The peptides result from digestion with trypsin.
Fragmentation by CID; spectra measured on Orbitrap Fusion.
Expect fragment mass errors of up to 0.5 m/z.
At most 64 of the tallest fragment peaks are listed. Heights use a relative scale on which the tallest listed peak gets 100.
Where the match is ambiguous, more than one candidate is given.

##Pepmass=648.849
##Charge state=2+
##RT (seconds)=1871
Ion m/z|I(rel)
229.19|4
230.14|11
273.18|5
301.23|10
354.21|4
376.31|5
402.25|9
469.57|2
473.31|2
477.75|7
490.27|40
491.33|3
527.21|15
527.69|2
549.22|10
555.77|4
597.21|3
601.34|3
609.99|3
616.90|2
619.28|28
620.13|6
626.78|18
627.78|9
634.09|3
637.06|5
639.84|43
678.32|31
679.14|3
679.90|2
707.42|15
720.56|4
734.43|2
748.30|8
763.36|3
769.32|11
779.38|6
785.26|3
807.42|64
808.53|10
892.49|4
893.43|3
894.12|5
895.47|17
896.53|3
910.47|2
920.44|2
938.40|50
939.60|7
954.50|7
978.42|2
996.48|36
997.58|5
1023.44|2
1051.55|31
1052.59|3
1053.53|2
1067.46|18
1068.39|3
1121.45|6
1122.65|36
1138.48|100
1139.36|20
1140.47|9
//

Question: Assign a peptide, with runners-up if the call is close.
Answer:
- (tmt)-ATFEEMIAR: 99%

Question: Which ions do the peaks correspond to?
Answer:
229.19 → y2-NH3
273.18 → a1
301.23 → b1
402.25 → b2
473.31 → y4-NH3
490.27 → y4
491.33 → y4 M+1
549.22 → b3
601.34 → y5-H2O
619.28 → y5
620.13 → y5 M+1
639.84 → prec-H2O++
678.32 → b4
679.14 → b4 M+1
748.30 → y6
779.38 → a5
807.42 → b5
808.53 → b5 M+1
895.47 → y7
896.53 → y7 M+1
910.47 → a6
920.44 → b6-H2O
938.40 → b6
978.42 → y8-H2O
996.48 → y8
997.58 → y8 M+1
1051.55 → b7
1052.59 → b7 M+1
1122.65 → b8

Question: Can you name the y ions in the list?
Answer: y4, y5, y6, y7 and y8.